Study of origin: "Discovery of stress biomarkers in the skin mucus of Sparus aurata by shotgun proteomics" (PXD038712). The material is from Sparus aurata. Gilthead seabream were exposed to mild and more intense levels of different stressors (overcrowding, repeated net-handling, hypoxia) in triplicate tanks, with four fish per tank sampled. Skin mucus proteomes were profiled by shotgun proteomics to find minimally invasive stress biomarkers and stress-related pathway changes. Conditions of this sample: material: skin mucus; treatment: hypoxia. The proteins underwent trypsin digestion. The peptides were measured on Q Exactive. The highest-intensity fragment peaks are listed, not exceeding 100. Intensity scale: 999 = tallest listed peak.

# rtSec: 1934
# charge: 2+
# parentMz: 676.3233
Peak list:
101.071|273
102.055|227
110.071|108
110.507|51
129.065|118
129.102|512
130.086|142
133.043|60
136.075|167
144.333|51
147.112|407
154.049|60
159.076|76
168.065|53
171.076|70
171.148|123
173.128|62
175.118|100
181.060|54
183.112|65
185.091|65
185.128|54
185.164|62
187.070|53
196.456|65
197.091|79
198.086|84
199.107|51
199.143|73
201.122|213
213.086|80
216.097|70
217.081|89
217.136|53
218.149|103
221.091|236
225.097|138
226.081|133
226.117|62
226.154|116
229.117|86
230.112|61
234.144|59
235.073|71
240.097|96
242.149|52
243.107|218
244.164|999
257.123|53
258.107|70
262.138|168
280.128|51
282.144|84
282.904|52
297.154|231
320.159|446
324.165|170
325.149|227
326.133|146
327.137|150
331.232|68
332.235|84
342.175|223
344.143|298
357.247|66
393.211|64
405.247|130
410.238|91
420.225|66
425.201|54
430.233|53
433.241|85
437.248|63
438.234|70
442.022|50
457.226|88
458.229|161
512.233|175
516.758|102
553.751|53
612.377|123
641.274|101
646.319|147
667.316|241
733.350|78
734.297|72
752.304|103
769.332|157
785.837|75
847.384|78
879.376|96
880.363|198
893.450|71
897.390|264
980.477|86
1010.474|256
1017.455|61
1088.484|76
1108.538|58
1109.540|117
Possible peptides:
#1 QNVIQQESYDK - 0.90
Modified residues: none | Formula: C57H90N16O22 | Theoretical neutral mass: 1350.6416 Da | Mass error: -7.0 ppm | Intensity explained: 39% | Observed mass: 1350.632 Da | Residues whose order the peaks leave open: Q1-N2
Interpreted peaks:
m/z 101.071: a(1)+
m/z 102.055: Imm-E
m/z 129.102: y(1)-H2O+
m/z 130.086: y(1)-NH3+
m/z 136.075: Imm-Y
m/z 147.112: y(1)+
m/z 225.097: b(2)-H2O+
m/z 226.081: b(2)-NH3+
m/z 243.107: b(2)+
m/z 262.138: y(2)+
m/z 324.165: b(3)-H2O+
m/z 325.149: b(3)-NH3+
m/z 342.175: b(3)+
m/z 425.201: y(3)+
m/z 437.248: b(4)-H2O+
m/z 438.234: b(4)-NH3+
m/z 512.233: y(4)+
m/z 641.274: y(5)+
m/z 667.316: p-H2O++
m/z 752.304: y(6)-NH3+
m/z 769.332: y(6)+
m/z 879.376: y(7)-H2O+
m/z 880.363: y(7)-NH3+
m/z 897.390: y(7)+
m/z 1010.474: y(8)+
m/z 1109.540: y(9)+